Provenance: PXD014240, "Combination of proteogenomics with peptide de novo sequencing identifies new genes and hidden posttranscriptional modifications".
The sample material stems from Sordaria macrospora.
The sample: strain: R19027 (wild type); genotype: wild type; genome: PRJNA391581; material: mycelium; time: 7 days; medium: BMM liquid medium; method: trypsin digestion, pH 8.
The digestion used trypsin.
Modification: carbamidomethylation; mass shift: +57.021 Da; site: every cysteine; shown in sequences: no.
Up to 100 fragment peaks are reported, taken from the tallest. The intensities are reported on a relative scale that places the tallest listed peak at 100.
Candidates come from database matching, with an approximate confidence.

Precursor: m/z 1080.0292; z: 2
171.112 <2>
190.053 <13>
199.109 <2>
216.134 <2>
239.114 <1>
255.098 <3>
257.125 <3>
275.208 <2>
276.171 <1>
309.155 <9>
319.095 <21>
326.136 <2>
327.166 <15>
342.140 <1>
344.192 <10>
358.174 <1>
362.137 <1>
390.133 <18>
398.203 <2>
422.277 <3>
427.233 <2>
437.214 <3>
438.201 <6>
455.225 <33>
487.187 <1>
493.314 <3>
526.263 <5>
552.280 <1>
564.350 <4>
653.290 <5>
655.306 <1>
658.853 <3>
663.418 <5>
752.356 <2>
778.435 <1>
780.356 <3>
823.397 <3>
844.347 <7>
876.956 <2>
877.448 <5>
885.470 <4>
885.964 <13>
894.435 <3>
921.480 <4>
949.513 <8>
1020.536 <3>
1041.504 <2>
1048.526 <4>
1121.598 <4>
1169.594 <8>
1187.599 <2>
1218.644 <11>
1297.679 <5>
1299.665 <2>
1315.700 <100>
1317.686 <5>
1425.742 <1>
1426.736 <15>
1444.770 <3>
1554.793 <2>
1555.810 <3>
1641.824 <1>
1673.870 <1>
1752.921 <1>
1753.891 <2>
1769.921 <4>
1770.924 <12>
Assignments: 275.208 -> y2 +KK, 422.277 -> y3 +F, 493.314 -> y4 +A, 564.350 -> y5 +A, 663.418 -> y6 +V, 949.513 -> y9 +GND, 1020.536 -> y10 +A, 1121.598 -> y11 +T, 1218.644 -> y12 +P, 1315.700 -> y13 +P, 1769.921 -> y17, 885.470 -> y17^2, 190.053 -> b1 +[+42.0106]-M[+15.9949], 319.095 -> b2 +E, 390.133 -> b3 +A, 487.187 -> b4 +P, 844.347 -> b7 +TQQ, 1297.679 -> y13-H2O, 1425.742 -> y14-H2O, 1426.736 -> y14-NH3, 1554.793 -> y15-NH3, 876.956 -> y17-NH3^2, 255.098 -> b2-CH4SO, 326.136 -> b3-CH4SO, 780.356 -> b7-CH4SO, 362.137 -> a3, 171.112 -> int(VA), 199.109 -> int(PT), 257.125 -> int(QQ), 276.171 -> int(FK), 309.155 -> int(PTQ-H2O), 327.166 -> int(PTQ), 358.174 -> int(TQQ), 398.203 -> int(APTQ), 455.225 -> int(PTQQ), 552.280 -> int(PTQQP)
Likeliest peptide: [+42.0106]-M[+15.9949]EAPTQQPPTAGNDVAAFKK, almost certain, 99%
Mods: acetylation on the N-terminus and oxidation on M1
Precursor error: +3.4 ppm
Source protein: Uncharacterized protein (SMACR_02451, A0A8S8ZND1)
Measured neutral mass: 2158.044 Da